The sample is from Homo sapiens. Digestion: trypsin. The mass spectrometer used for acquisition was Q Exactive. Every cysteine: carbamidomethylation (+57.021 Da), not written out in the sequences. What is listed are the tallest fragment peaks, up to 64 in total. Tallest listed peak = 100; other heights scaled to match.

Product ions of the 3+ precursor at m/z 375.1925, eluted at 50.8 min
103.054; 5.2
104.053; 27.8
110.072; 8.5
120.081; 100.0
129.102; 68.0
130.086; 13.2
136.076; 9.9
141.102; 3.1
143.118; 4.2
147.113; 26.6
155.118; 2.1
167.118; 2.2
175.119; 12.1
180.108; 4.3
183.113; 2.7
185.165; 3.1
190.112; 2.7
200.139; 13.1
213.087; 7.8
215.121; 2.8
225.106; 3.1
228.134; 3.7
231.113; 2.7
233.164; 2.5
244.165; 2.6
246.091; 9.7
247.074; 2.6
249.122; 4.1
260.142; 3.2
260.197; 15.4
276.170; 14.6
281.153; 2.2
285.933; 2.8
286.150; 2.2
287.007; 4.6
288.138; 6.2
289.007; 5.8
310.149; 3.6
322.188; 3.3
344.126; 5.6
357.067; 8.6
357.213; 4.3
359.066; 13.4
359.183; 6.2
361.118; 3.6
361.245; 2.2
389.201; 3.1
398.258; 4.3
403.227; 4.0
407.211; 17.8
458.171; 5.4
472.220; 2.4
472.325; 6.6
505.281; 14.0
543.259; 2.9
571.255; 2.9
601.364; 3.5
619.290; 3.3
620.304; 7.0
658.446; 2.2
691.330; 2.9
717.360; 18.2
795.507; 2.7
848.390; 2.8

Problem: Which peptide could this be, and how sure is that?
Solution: FKMPDMNIK
How sure: 0.99
Could also be: n/a

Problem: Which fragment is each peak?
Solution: y1 +K at 147.113, y2 +I at 260.197, y4 +MN at 505.281, y5 +D at 620.304, y6 +P at 717.360, y6 2+ at 359.183, b2 +FK at 276.170, b3 +M at 407.211, b5 +PD at 619.290, b5 2+ at 310.149, y1-H2O at 129.102, y1-NH3 at 130.086, y3-NH3 at 357.213, b3-H2O at 389.201, internal NI-CO at 200.139, internal PD at 213.087, internal NI at 228.134, internal MN at 246.091, internal DM at 247.074, internal KM at 260.142, internal MPD at 344.126, internal DMN at 361.118, internal PDMN at 458.171, internal KMPD at 472.220, internal PDMNI at 571.255, immonium M at 104.053, immonium F at 120.081